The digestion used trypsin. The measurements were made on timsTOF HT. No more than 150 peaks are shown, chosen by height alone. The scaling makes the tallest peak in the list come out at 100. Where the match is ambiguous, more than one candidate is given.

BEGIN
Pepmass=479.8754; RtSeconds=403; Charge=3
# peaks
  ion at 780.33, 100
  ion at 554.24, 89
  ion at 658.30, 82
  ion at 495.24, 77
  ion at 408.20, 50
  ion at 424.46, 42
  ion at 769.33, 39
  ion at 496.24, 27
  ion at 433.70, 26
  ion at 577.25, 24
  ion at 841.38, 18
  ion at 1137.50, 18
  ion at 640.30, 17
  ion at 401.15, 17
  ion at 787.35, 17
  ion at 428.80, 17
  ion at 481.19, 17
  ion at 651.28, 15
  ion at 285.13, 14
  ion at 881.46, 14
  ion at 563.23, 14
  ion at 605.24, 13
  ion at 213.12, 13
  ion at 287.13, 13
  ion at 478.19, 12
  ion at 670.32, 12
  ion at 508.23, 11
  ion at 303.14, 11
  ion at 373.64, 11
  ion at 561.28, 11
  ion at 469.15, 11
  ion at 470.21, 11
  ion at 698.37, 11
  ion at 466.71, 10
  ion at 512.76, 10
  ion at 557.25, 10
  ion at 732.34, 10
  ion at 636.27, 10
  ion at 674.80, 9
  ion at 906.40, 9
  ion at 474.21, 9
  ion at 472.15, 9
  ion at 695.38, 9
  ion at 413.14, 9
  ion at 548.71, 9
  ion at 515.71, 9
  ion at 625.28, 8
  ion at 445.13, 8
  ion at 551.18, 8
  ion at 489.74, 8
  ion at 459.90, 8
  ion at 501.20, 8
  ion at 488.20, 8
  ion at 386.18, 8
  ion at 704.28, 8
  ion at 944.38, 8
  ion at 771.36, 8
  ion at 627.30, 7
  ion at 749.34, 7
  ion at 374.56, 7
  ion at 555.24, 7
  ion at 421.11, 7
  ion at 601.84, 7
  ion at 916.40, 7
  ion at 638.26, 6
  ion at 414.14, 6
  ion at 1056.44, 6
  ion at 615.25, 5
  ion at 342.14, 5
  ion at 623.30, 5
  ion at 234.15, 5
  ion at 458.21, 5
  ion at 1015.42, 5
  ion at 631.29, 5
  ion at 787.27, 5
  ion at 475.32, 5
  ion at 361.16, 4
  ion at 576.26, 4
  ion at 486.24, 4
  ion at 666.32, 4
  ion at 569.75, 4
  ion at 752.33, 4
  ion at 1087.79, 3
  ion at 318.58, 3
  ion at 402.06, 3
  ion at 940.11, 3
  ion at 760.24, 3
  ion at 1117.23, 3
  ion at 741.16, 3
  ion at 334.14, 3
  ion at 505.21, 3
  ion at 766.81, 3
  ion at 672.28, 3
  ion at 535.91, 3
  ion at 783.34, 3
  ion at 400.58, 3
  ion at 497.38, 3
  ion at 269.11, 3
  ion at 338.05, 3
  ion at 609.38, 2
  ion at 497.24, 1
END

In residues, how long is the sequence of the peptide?
Residue count: 13.

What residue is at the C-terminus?
Lysine, K.

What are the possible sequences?
FHPDGPEYSSSSK - confident, 99%

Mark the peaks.
mz,ion
234.15,y2
408.20,y4
495.24,y5
658.30,y6
787.35,y7
1056.44,y10
577.25,y11^2
285.13,b2
554.24,b5
651.28,b6
780.33,b7
515.71,b9^2
640.30,y6-H2O
769.33,y7-H2O
433.70,y8-H2O^2
752.33,a7
474.21,precursor-NH3^3
496.24,y5 iso1
555.24,b5 iso1

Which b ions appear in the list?
b2, b5, b6, b7 and b9.